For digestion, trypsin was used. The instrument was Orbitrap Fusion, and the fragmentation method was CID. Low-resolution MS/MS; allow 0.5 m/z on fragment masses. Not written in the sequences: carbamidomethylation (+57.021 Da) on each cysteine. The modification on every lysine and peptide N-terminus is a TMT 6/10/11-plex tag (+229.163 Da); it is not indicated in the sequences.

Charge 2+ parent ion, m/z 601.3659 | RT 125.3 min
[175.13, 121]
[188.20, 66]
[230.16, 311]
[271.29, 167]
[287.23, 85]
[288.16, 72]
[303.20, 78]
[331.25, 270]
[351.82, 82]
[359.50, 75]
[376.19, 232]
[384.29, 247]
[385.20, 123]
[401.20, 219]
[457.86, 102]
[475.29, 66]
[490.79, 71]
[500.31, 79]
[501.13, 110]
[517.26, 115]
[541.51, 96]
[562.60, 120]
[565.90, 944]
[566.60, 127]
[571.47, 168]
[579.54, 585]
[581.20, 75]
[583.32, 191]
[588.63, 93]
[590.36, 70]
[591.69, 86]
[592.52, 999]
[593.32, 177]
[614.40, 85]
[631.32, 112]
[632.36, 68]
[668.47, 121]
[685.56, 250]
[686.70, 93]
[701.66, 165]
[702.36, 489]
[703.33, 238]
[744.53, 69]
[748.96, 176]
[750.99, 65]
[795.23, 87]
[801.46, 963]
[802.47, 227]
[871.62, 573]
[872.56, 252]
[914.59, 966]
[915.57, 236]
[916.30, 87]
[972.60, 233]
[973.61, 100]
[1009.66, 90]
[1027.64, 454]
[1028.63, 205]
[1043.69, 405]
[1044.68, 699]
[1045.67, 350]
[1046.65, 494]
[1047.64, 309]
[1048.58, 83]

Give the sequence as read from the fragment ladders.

Precursor (2+) at m/z 601.3659: neutral mass 1200.717 Da.

The y-ion series, read from the C-terminus, with a start of 19.018 (water plus a proton):
y1 175.13: +156.11 = R
y3 401.20: +226.07 = a gap that could be E + P, or L/I + L/I
y5 571.47: +170.27 = a gap that could be A + V, or G + L/I
y6 685.56: +114.09 = N
y7 871.62: +186.06 = W
Final y -> MH+: 330.10 = T with the terminal +229.16

b-ion series, N-terminus onward, starting at 1.007 (a proton):
b1 331.25: +330.24 = T with the terminal +229.16
b2 517.26: +186.01 = W
b3 631.32: +114.06 = N
b4 702.36: +71.04 = A
b5 801.46: +99.10 = V
b6 914.59: +113.13 = L/I
b7 1027.64: +113.05 = L/I
Subtracting water and the last b ion from MH+: 156.07 = R

The matched sequence, TWNAVLLR, has a theoretical mass of 1200.718 Da. The steps do not tell L from I, so the letters chosen there are not shown by the ladders.

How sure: high
Annotation: parent-H2O++ (592.52), b6 (914.59), b5 (801.46), y7 (871.62), b4 (702.36), b7 (1027.64), b1 (331.25), y7 isotope (872.56), y6 (685.56), y3-NH3 (384.29), b4 isotope (703.33), b6 isotope (915.57), b5 isotope (802.47), y3 (401.20), b7 isotope (1028.63), y5 (571.47), y2-NH3 (271.29), y1 (175.13), y6-NH3 (668.47), b2 (517.26), b3 (631.32), y6 isotope (686.70), b7-H2O (1009.66), b3-NH3 (614.40), a1 (303.20)